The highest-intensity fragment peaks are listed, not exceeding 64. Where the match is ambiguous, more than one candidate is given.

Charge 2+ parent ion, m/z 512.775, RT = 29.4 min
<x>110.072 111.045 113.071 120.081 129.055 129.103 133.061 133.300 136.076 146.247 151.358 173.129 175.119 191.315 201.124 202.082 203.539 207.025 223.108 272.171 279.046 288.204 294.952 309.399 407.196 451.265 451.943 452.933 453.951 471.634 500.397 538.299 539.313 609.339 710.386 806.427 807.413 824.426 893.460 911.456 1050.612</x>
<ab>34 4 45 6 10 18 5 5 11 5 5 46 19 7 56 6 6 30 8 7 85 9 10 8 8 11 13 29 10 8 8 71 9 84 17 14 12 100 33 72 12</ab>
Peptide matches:
* ISNTASYLR (almost certain)
Modifications: none
Explained intensity: 57%
Measured neutral mass: 1023.535 Da
Order not fixed by the main ion series: none
Labelled peaks: 824.426 = y7 | 609.339 = y5 | 911.456 = y8 | 538.299 = y4 | 201.124 = b2 | 173.129 = a2 | 893.460 = y8-H2O | 175.119 = y1 | 710.386 = y6 | 806.427 = y7-H2O | 451.265 = y3 | 136.076 = immonium Y | 288.204 = y2 | 202.082 = int SN

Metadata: Sample source (organism): Homo sapiens. Precursors were fragmented using HCD.